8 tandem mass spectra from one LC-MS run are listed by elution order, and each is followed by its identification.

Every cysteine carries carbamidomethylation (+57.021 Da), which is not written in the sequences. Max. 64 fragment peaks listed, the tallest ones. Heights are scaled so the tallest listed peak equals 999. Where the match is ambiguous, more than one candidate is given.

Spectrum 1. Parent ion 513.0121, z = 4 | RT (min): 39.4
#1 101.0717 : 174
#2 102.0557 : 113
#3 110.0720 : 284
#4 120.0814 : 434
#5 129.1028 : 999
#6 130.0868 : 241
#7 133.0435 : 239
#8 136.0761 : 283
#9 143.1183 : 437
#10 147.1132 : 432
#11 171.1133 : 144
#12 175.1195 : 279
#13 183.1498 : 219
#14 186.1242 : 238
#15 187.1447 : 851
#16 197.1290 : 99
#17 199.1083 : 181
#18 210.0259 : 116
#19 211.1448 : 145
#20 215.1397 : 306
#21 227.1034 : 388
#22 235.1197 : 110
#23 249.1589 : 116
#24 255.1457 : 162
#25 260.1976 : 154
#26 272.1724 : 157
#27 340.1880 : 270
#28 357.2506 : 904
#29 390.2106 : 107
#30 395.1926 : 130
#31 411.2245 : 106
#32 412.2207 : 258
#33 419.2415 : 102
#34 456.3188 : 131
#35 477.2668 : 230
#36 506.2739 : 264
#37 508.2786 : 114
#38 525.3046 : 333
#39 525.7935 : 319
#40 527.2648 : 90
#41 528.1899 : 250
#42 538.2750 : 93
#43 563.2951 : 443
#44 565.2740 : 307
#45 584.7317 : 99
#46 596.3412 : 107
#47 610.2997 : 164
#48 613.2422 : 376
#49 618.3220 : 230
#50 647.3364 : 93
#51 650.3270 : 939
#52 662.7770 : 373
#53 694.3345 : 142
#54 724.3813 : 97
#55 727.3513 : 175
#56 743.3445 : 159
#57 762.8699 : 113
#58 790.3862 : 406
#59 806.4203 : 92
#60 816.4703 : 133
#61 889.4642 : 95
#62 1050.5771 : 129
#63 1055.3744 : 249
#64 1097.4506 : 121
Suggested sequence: GKPEIACENPHCTVVPLK, very high, 99%
From protein: Vezatin (VEZT, Q9HBM0)
Location: 508-525
Labelled peaks: 147.11 = y1, 260.20 = y2, 357.25 = y3, 456.32 = y4, 816.47 = y7, 477.27 = y8(2+), 1050.58 = y9, 525.79 = y9(2+), 647.34 = y11(2+), 727.35 = y12(2+), 762.87 = y13(2+), 186.12 = b2, 412.22 = b4, 525.30 = b5, 596.34 = b6, 129.10 = y1-H2O, 130.09 = y1-NH3, 395.19 = b4-NH3, 508.28 = b5-NH3, 340.19 = int(PEI), 411.22 = int(PEIA), 694.33 = int(PHCTVV), 102.06 = imm. E, 110.07 = imm. H, 133.04 = imm. C(cam)

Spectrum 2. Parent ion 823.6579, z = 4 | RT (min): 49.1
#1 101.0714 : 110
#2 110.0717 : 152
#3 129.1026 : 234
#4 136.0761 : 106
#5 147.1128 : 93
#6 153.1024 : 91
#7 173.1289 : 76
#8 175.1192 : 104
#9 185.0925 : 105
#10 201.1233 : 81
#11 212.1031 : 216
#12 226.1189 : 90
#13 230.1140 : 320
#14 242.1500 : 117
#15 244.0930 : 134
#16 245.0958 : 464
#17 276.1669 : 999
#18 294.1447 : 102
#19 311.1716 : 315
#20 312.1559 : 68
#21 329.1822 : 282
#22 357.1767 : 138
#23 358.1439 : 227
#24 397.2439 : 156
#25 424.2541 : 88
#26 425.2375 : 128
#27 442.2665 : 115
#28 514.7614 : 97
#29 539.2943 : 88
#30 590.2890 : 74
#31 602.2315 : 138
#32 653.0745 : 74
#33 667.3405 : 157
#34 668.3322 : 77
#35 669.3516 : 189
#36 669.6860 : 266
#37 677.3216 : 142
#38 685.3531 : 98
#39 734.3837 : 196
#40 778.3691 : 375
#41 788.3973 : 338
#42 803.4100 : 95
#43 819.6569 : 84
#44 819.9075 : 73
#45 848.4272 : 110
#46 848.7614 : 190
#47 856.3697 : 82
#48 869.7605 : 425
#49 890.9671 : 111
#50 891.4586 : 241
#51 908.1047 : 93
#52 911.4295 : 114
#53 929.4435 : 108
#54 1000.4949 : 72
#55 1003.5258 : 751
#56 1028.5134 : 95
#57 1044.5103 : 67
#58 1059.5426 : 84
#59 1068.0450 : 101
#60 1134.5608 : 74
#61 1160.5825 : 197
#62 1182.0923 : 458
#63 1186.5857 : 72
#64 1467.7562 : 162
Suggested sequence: QTVIQDPM[Oxidation]PMEPQGQKPLASAHLTSAAGDTR, very high, 99%
From protein: Golgi-specific brefeldin A-resistance guanine nucleotide exchange factor 1 (GBF1, Q92538)
Location: 1720-1750
Labelled peaks: 175.12 = y1, 276.17 = y2, 590.29 = y6, 677.32 = y7, 778.37 = y8, 891.46 = y9, 1028.51 = y10, 514.76 = y10(2+), 1186.59 = y12, 1467.76 = y15, 734.38 = y15(2+), 890.97 = y18(2+), 1003.53 = y20(2+), 669.35 = y20(3+), 1068.05 = y21(2+), 1182.09 = y23(2+), 788.40 = y23(3+), 869.76 = y25(3+), 908.10 = y26(3+), 230.11 = b2, 329.18 = b3, 442.27 = b4, 685.35 = b6, 929.44 = b8, 1059.54 = y21-NH3(2+), 212.10 = b2-H2O, 311.17 = b3-H2O, 312.16 = b3-NH3, 424.25 = b4-H2O, 425.24 = b4-NH3, 667.34 = b6-H2O, 668.33 = b6-NH3, 911.43 = b8-H2O, 1044.51 = b19-H2O(2+), 101.07 = a1, 173.13 = int(TV-CO), 201.12 = int(TV), 226.12 = int(PQ), 242.15 = int(IQ), 244.09 = int(QD), 245.10 = int(PM[Oxidation]), 357.18 = int(IQD), 358.14 = int(PME), 539.29 = int(PQGQK), 602.23 = int(PM[Oxidation]PME), 110.07 = imm. H, 669.69 = y20(3+) isotope

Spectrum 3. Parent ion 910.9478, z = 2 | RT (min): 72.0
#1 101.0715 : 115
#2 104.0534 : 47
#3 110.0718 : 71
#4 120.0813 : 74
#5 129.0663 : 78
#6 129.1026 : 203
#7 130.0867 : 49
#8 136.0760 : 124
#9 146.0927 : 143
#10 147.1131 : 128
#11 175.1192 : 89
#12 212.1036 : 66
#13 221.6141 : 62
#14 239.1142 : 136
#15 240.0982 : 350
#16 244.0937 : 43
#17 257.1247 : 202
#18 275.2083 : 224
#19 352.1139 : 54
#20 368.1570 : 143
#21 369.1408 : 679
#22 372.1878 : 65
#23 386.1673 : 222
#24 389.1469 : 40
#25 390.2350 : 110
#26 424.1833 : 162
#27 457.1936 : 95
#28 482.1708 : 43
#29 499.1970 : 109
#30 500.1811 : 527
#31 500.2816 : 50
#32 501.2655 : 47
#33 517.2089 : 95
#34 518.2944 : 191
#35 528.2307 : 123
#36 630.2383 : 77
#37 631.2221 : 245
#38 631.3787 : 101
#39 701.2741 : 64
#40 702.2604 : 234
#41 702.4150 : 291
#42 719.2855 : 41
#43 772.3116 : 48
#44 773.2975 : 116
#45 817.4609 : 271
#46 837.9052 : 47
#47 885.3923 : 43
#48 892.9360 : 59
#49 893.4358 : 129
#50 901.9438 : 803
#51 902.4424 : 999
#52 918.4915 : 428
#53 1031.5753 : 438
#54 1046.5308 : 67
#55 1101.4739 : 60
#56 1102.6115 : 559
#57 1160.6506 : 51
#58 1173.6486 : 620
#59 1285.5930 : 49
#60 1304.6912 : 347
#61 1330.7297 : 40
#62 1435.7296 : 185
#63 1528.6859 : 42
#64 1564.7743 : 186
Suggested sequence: QQEMMAALTDAIQDKK, very high, 99%
From protein: Stalled ribosome sensor GCN1 (GCN1, Q92616)
Location: 1415-1430
Labelled peaks: 147.11 = y1, 275.21 = y2, 390.24 = y3, 518.29 = y4, 631.38 = y5, 702.42 = y6, 918.49 = y8, 1031.58 = y9, 1102.61 = y10, 1173.65 = y11, 1304.69 = y12, 1435.73 = y13, 1564.77 = y14, 257.12 = b2, 386.17 = b3, 517.21 = b4, 719.29 = b6, 129.10 = y1-H2O, 130.09 = y1-NH3, 500.28 = y4-H2O, 501.27 = y4-NH3, 239.11 = b2-H2O, 240.10 = b2-NH3, 368.16 = b3-H2O, 369.14 = b3-NH3, 499.20 = b4-H2O, 500.18 = b4-NH3, 630.24 = b5-H2O, 631.22 = b5-NH3, 701.27 = b6-H2O, 702.26 = b6-NH3, 772.31 = b7-H2O, 773.30 = b7-NH3, 885.39 = b8-H2O, 1101.47 = b10-H2O, 1285.59 = b12-H2O, 1528.69 = b14-H2O, 101.07 = a1, 901.94 = parent-H2O(2+), 902.44 = parent-NH3(2+), 244.09 = int(QD), 372.19 = int(QDK), 389.15 = int(QEM), 104.05 = imm. M

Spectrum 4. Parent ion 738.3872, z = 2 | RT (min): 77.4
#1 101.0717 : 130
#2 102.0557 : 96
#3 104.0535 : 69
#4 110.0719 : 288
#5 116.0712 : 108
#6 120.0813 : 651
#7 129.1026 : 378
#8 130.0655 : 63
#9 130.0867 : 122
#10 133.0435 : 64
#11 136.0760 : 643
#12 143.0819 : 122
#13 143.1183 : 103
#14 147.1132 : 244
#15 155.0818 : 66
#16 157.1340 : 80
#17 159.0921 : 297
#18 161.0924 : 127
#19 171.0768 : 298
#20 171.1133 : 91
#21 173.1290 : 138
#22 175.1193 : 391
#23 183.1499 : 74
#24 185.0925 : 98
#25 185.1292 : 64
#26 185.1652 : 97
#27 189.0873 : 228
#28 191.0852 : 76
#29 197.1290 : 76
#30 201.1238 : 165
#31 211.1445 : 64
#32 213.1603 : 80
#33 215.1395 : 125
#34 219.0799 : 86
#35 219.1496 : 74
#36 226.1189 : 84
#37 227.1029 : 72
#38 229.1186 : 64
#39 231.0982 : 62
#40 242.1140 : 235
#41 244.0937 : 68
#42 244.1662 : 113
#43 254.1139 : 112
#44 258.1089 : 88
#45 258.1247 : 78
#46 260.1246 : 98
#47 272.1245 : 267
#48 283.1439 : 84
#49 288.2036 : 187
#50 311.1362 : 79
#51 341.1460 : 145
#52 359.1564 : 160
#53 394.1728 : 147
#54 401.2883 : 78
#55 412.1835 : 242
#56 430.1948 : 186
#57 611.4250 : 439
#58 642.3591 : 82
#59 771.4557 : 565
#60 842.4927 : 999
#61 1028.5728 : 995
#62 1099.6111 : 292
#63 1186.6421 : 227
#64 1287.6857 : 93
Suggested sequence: STTSAWACPLILR, very high, 99%
From protein: Glutathione hydrolase 6 (GGT6, Q6P531)
Location: 393-405
Labelled peaks: 175.12 = y1, 288.20 = y2, 401.29 = y3, 611.43 = y5, 771.46 = y6, 842.49 = y7, 1028.57 = y8, 1099.61 = y9, 1186.64 = y10, 1287.69 = y11, 189.09 = b2, 171.08 = b2-H2O, 272.12 = b3-H2O, 359.16 = b4-H2O, 430.19 = b5-H2O, 161.09 = a2, 183.15 = int(PL-CO), 211.14 = int(PL), 242.11 = int(TSA-H2O), 258.12 = int(AW), 260.12 = int(TSA), 133.04 = imm. C(cam), 159.09 = imm. W

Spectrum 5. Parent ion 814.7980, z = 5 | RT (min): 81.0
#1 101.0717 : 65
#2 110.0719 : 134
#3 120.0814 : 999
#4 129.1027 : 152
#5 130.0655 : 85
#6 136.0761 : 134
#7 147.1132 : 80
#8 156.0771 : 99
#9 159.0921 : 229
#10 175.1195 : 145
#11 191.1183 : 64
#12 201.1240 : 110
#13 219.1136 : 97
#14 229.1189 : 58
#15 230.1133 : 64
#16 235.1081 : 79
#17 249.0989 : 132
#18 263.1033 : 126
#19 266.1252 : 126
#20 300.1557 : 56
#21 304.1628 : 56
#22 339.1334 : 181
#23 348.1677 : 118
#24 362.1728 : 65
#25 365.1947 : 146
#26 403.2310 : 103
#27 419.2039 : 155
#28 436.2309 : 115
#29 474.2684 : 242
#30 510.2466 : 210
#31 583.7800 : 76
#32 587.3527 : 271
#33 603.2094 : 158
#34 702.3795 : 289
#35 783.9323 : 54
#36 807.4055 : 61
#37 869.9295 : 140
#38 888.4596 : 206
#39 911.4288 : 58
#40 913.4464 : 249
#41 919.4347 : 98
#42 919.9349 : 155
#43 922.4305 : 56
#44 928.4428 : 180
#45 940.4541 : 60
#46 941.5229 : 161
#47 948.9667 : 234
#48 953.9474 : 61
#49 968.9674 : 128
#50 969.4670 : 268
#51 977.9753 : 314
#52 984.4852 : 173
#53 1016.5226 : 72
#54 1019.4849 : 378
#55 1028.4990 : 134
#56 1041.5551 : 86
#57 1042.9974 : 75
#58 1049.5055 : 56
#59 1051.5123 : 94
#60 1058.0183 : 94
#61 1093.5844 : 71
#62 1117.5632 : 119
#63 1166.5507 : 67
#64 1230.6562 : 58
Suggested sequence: QHVAPVTSVEWHPQDSGVFAASGADHQITQWDLAVER isolated at M+1, high, 90%
From protein: Glutamate-rich WD repeat-containing protein 1 (GRWD1, Q9BQ67)
Location: 351-387
Labelled peaks: 175.12 = y1, 304.16 = y2, 403.23 = y3, 474.27 = y4, 587.35 = y5, 702.38 = y6, 888.46 = y7, 1016.52 = y8, 1117.56 = y9, 1230.66 = y10, 869.93 = y15(2+), 913.45 = y16(2+), 948.97 = y17(2+), 984.49 = y18(2+), 1058.02 = y19(2+), 266.13 = b2, 365.19 = b3, 436.23 = b4, 928.44 = b17(2+), 977.98 = b18(2+), 1051.51 = b19(2+), 940.45 = y17-NH3(2+), 1049.51 = y19-NH3(2+), 249.10 = b2-NH3, 348.17 = b3-NH3, 419.20 = b4-NH3, 919.43 = b17-H2O(2+), 919.93 = b17-NH3(2+), 968.97 = b18-H2O(2+), 969.47 = b18-NH3(2+), 1043.00 = b19-NH3(2+), 101.07 = a1, 191.12 = int(FA-CO), 201.12 = int(VT), 219.11 = int(FA), 229.12 = int(VE), 230.11 = int(TQ), 300.16 = int(DLA), 110.07 = imm. H, 120.08 = imm. F, 159.09 = imm. W

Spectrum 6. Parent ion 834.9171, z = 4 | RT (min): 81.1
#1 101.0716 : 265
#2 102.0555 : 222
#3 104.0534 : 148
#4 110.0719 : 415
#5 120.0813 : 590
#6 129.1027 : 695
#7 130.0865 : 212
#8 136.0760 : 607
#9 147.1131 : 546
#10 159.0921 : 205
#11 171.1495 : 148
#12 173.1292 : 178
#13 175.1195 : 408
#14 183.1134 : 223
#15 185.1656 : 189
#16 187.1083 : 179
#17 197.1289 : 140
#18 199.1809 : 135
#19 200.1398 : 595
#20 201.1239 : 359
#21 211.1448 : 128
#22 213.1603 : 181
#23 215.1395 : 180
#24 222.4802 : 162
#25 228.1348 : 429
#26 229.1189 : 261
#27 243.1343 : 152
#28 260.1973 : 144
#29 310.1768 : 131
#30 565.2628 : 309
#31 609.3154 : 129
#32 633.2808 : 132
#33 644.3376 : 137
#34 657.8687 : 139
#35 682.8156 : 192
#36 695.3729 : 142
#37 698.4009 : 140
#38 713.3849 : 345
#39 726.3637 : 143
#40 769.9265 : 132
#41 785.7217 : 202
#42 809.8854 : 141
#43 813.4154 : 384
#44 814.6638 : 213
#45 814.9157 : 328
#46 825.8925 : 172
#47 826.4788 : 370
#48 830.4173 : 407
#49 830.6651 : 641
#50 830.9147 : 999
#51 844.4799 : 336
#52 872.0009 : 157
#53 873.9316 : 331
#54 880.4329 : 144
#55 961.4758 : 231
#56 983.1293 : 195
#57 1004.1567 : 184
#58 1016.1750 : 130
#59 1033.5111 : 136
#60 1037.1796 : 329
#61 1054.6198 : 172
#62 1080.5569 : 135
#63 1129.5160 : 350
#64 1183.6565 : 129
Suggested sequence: QVVEEIFHPERPDSVDIEHM[Oxidation]SSGLTDLLK, high, 90%
From protein: Sec1 family domain-containing protein 2 (SCFD2, Q8WU76)
Location: 578-606
Labelled peaks: 147.11 = y1, 260.20 = y2, 1080.56 = y10, 609.32 = y11(2+), 785.72 = y21(3+), 880.43 = y23(3+), 1004.16 = y26(3+), 1037.18 = y27(3+), 228.13 = b2, 129.10 = y1-H2O, 130.09 = y1-NH3, 310.18 = b3-NH3, 101.07 = a1, 200.14 = a2, 830.42 = parent-H2O(4+), 830.67 = parent-NH3(4+), 102.06 = imm. E, 104.05 = imm. M, 110.07 = imm. H, 120.08 = imm. F, 830.91 = parent-NH3(4+) isotope

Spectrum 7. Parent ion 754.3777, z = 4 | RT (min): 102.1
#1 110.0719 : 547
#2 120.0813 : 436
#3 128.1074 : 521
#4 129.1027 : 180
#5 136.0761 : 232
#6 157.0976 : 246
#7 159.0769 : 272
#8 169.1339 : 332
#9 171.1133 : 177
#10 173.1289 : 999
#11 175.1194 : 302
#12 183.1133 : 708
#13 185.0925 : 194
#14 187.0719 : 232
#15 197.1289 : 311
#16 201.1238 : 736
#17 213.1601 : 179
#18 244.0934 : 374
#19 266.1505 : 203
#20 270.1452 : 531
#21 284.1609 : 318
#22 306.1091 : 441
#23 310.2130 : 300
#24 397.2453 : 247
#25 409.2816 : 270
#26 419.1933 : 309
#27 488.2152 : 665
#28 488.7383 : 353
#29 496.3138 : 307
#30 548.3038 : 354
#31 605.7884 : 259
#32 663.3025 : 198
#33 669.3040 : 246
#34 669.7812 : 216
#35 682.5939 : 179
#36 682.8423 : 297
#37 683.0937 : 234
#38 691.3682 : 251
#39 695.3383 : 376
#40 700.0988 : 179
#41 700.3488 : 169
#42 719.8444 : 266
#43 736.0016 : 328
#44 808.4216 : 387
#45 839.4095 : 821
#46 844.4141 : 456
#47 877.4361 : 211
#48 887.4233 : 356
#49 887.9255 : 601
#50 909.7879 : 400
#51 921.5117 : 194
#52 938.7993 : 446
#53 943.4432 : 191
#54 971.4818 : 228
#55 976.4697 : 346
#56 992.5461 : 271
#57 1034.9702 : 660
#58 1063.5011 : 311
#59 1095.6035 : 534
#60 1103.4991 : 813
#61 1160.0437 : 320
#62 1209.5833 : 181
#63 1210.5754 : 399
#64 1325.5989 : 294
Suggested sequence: VTSPVLVIHGTEDEVIDFSHGLAMYER, very high, 99%
From protein: Alpha/beta hydrolase domain-containing protein 17C (ABHD17C, Q6PCB6)
Location: 264-290
Labelled peaks: 175.12 = y1, 669.30 = y5, 839.41 = y7, 976.47 = y8, 488.74 = y8(2+), 1063.50 = y9, 1210.58 = y10, 605.79 = y10(2+), 1325.60 = y11, 663.30 = y11(2+), 719.84 = y12(2+), 1034.97 = y18(2+), 1103.50 = y19(2+), 736.00 = y19(3+), 1160.04 = y20(2+), 1209.58 = y21(2+), 844.41 = y22(3+), 877.44 = y23(3+), 909.79 = y24(3+), 682.59 = y24(4+), 938.80 = y25(3+), 201.12 = b2, 183.11 = b2-H2O, 270.15 = b3-H2O, 173.13 = a2, 157.10 = int(SP-CO), 159.08 = int(GT), 169.13 = int(PV-CO), 171.11 = int(GL), 185.09 = int(SP), 197.13 = int(PV), 213.16 = int(VL), 266.15 = int(SPV-H2O), 284.16 = int(SPV), 310.21 = int(PVL), 397.25 = int(SPVL), 409.28 = int(PVLV), 110.07 = imm. H, 120.08 = imm. F, 136.08 = imm. Y, 682.84 = y24(4+) isotope, 683.09 = y24(4+) 2nd isotope

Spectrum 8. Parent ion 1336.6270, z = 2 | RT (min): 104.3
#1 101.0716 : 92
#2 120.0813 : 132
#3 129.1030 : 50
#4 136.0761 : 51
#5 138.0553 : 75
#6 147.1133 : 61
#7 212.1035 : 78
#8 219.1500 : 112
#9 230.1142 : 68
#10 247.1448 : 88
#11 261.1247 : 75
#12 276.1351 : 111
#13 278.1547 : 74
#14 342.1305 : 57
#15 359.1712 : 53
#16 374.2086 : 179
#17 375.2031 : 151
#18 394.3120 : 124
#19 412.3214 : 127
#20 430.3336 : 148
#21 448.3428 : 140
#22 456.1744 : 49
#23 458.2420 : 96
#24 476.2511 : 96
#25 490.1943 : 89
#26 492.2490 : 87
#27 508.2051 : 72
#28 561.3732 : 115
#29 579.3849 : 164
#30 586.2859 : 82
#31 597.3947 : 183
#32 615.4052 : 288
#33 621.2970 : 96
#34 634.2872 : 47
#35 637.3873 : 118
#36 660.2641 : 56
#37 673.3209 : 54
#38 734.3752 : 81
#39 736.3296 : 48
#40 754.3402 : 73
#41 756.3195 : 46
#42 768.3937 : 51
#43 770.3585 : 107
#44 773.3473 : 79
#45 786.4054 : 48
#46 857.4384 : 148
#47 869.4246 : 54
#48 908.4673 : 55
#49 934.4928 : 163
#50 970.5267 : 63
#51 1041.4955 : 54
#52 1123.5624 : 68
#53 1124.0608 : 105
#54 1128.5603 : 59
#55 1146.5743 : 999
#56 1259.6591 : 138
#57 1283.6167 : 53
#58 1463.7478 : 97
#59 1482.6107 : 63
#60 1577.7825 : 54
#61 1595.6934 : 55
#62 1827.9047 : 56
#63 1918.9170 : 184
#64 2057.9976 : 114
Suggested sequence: VFQTYDPEDNGFIPDSLLEDVMK, very high, 99%
From protein: Ubiquitin carboxyl-terminal hydrolase MINDY-3 (MINDY3, Q9H8M7)
Location: 311-333
Labelled peaks: 147.11 = y1, 278.15 = y2, 492.25 = y4, 621.30 = y5, 734.38 = y6, 934.49 = y8, 1146.57 = y10, 1259.66 = y11, 1463.75 = y13, 1577.78 = y14, 1918.92 = y17, 247.14 = b2, 375.20 = b3, 476.25 = b4, 754.34 = b6, 129.10 = y1-H2O, 261.12 = y2-NH3, 1128.56 = y10-H2O, 458.24 = b4-H2O, 736.33 = b6-H2O, 219.15 = a2, 212.10 = int(QT-H2O), 230.11 = int(QT), 276.14 = int(FQ), 342.13 = int(DPE), 456.17 = int(PEDN), 508.21 = int(QTYD), 660.26 = int(PEDNGF), 101.07 = imm. Q, 120.08 = imm. F, 136.08 = imm. Y

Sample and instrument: The sample under study is from Homo sapiens. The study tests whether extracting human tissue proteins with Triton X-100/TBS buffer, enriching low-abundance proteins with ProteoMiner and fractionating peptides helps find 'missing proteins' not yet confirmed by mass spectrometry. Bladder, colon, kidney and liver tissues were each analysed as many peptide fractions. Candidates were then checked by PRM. Sample conditions: material: bladder tissue; method: LC-MS/MS, Q Exactive HF. The digestion used trypsin. Note that fragmentation was by HCD.